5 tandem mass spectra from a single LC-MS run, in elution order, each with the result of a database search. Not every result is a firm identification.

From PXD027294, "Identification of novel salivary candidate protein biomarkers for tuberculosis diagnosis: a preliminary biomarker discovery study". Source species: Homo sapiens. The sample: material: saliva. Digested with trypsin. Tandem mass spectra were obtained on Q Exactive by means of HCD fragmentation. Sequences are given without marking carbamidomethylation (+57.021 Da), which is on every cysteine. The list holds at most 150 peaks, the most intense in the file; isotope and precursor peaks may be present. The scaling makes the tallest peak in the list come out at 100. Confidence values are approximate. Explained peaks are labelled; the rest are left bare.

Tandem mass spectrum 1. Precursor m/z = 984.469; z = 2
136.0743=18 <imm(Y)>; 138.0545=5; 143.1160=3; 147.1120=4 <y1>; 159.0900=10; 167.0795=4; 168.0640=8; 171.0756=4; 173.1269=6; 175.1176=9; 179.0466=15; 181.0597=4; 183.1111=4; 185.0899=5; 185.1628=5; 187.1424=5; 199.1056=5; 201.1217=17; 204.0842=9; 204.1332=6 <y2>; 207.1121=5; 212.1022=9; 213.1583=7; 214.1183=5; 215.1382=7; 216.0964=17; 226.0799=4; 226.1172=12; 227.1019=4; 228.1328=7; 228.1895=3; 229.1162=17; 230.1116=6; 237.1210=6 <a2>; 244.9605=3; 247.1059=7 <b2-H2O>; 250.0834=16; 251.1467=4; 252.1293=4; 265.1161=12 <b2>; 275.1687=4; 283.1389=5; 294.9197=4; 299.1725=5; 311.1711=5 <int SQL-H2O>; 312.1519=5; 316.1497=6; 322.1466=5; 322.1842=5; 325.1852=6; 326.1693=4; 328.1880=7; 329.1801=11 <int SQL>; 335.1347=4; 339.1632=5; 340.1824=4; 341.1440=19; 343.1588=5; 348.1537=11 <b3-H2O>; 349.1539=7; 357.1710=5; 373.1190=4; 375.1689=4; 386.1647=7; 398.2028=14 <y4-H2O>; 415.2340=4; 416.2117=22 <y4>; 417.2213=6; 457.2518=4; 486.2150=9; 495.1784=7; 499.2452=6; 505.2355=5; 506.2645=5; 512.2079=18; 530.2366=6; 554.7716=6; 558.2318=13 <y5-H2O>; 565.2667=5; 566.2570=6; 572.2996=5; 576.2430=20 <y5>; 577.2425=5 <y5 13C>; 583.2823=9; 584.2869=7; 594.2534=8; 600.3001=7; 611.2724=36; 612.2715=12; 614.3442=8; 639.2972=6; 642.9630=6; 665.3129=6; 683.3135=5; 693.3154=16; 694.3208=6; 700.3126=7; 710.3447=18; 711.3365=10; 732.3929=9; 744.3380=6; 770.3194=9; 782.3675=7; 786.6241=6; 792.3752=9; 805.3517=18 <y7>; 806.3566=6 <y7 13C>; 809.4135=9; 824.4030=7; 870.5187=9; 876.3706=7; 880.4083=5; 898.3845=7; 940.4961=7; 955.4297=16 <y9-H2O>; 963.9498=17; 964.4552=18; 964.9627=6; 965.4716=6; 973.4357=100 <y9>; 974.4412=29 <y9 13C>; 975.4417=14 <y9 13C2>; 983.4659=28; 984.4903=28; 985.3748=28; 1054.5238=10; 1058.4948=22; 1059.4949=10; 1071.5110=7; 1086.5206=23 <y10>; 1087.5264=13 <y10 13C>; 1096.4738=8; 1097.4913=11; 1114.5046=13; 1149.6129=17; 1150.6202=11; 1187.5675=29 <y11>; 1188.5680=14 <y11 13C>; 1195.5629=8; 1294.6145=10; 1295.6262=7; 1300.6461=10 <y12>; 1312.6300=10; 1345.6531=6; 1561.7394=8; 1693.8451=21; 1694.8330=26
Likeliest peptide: YTTSSQLTLPATQCPDGK
Reliability: confident, 99%
Next best: none close
Mods: only the fixed ones | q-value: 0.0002 | Termini: one end was not made by the enzyme

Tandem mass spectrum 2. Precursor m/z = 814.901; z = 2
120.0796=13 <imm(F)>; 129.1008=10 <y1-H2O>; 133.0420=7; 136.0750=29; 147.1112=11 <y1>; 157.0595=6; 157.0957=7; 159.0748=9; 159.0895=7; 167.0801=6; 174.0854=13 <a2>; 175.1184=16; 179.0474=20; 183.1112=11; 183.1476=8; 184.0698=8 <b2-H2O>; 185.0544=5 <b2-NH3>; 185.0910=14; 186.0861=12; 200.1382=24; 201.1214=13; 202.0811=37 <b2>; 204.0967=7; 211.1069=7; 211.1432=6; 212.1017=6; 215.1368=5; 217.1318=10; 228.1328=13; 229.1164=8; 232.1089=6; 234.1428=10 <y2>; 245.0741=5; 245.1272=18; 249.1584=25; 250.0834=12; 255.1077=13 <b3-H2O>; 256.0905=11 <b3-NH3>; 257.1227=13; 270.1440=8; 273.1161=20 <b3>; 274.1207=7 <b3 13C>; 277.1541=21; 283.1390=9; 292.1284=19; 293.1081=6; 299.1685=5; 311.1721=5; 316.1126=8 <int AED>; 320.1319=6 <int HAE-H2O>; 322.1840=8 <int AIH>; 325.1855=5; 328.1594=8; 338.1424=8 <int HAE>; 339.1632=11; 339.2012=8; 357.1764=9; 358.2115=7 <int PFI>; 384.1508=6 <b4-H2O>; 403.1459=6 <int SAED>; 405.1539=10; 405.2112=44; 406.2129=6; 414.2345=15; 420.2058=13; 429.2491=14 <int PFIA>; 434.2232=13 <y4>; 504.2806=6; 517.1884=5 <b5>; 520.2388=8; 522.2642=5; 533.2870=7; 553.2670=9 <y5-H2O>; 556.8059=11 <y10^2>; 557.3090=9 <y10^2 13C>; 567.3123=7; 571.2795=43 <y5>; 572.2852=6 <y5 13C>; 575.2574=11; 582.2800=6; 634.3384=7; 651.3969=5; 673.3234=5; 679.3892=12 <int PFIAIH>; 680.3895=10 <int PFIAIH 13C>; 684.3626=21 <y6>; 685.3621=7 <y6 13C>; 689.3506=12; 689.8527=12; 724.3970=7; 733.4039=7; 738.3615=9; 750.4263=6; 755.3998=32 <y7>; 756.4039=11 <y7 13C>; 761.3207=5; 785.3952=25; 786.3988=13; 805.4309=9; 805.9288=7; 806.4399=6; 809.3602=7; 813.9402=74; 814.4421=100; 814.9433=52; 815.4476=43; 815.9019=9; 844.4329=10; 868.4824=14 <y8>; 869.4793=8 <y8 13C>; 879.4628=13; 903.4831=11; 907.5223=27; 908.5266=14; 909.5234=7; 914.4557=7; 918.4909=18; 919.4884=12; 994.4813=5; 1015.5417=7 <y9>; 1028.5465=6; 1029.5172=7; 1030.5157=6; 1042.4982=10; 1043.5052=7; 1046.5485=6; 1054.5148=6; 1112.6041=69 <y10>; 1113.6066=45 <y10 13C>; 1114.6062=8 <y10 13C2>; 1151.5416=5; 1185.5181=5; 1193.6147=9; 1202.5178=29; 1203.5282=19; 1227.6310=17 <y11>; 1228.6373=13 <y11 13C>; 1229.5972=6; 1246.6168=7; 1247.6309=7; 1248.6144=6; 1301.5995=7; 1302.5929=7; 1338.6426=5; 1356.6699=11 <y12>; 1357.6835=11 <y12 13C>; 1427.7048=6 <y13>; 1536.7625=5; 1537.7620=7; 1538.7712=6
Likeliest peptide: NSAEDPFIAIHAESK
Reliability: confident, 99%
Next best: none close
Mods: none | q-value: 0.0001 | Termini: one end was not made by the enzyme

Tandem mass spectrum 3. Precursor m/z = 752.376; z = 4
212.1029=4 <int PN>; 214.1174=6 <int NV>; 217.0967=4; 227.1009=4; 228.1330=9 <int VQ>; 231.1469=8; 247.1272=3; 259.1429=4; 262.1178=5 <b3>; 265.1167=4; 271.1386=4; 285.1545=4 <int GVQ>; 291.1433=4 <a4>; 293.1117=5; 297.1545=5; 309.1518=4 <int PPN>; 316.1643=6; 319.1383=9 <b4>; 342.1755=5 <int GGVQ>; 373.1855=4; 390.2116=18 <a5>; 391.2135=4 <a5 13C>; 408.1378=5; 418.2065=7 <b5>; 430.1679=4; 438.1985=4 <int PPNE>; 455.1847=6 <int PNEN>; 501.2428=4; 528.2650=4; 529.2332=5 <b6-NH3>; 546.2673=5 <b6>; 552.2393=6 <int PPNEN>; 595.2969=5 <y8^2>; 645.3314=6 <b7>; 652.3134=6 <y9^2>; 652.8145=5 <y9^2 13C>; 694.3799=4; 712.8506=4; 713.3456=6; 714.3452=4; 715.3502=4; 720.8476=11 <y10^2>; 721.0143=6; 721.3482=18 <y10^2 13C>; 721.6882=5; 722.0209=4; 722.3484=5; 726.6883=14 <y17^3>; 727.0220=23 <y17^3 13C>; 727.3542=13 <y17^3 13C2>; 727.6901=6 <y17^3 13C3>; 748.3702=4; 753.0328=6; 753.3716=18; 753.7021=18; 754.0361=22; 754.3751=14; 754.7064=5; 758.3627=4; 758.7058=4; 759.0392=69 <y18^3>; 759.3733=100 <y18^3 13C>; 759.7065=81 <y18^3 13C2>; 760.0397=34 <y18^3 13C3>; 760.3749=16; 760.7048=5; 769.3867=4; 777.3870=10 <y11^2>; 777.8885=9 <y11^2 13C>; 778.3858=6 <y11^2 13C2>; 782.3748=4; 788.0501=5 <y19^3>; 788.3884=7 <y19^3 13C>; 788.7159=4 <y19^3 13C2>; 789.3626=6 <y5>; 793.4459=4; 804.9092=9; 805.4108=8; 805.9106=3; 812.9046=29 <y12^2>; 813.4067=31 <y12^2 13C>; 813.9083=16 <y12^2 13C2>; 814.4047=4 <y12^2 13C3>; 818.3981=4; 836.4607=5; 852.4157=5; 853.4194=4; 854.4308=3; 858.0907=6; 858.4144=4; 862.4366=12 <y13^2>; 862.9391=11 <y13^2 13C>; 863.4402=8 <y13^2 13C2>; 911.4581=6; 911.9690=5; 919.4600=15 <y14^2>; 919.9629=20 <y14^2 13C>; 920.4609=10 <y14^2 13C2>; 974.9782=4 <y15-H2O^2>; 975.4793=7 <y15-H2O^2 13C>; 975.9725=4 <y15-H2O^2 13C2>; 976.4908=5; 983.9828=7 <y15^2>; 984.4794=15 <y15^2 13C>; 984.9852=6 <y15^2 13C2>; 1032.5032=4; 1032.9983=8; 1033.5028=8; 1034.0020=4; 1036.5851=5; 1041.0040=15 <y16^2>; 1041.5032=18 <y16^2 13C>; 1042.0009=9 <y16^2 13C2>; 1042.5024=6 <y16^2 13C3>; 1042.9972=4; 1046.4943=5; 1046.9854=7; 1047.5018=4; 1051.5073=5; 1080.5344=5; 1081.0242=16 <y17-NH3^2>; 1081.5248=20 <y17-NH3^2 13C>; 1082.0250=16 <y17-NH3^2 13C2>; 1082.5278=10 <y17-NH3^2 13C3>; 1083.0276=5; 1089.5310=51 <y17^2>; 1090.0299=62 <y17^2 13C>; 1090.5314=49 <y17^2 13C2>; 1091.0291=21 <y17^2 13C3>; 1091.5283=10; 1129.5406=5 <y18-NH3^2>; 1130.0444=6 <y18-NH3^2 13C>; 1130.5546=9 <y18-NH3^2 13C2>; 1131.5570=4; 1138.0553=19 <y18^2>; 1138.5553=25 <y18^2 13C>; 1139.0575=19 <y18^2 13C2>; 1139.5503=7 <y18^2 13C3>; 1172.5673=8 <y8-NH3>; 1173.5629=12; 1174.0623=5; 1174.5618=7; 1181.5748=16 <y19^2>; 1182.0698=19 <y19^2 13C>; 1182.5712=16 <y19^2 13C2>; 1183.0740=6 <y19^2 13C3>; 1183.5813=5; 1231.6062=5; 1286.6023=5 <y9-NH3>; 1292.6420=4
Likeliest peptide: GFGGVQVSPPNENVAIHNPFRPW[+15.9949]WER
Reliability: unlikely, 35%
Next best: GFGGVQVSPPNENVAIHNPFRPWW[+15.9949]ER, unlikely, 35%
These differ only in where the modification sits.

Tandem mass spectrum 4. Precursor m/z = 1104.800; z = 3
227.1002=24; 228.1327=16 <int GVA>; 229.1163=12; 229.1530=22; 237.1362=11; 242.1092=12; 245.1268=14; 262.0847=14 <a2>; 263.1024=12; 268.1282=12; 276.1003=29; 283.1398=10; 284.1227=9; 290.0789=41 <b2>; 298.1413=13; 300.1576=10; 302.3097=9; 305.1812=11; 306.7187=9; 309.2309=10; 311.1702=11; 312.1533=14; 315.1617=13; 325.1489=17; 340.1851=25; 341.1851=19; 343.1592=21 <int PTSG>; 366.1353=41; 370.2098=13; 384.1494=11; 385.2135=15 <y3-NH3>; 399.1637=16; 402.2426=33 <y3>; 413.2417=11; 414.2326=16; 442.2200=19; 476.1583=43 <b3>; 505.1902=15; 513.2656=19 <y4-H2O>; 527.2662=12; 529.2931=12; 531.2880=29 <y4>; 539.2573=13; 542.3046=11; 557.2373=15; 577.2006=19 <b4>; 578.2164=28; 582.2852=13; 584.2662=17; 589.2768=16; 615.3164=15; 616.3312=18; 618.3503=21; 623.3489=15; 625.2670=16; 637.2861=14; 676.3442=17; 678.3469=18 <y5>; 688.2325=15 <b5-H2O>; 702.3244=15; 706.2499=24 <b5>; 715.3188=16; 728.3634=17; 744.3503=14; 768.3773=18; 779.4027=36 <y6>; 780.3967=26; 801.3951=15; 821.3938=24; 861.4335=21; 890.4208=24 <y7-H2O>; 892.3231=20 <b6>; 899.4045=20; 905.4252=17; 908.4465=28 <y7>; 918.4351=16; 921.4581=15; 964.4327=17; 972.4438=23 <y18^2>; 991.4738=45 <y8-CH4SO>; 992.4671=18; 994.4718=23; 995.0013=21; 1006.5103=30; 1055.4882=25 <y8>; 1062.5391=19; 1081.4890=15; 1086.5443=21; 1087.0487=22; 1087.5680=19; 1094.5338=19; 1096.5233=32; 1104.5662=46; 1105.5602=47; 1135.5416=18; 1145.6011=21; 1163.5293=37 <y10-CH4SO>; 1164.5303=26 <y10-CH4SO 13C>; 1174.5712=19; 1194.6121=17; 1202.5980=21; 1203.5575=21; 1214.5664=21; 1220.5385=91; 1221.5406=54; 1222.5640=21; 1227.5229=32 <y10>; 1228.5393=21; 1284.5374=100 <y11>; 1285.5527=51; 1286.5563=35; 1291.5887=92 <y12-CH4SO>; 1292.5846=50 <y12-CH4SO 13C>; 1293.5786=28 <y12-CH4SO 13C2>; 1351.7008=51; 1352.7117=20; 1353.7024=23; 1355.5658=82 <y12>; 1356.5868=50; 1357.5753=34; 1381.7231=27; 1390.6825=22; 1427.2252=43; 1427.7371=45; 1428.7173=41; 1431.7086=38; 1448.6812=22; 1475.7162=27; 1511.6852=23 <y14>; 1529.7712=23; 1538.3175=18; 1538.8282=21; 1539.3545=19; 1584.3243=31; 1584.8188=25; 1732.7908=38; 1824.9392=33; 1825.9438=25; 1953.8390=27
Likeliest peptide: CEWTEWFDVDFPTSGVAGGDM[+15.9949]ETFENIR selected as M+1
Reliability: confident, 99%
Next best: none close
Mods: oxidation on M21 | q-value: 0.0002

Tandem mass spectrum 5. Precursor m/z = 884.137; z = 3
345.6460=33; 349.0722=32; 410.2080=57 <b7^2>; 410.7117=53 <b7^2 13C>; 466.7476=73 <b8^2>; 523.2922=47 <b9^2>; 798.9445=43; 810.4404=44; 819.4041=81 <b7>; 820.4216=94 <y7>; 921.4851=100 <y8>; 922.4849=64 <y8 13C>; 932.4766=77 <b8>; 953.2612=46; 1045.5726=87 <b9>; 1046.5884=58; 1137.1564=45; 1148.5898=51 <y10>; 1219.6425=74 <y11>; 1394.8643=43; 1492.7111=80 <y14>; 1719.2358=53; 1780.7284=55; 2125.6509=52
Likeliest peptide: HRPALEDLLLGSEANLTCTLTGLR
Reliability: probable, 90%
Next best: none close
Mods: only the fixed ones | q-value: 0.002 | Termini: one end was not made by the enzyme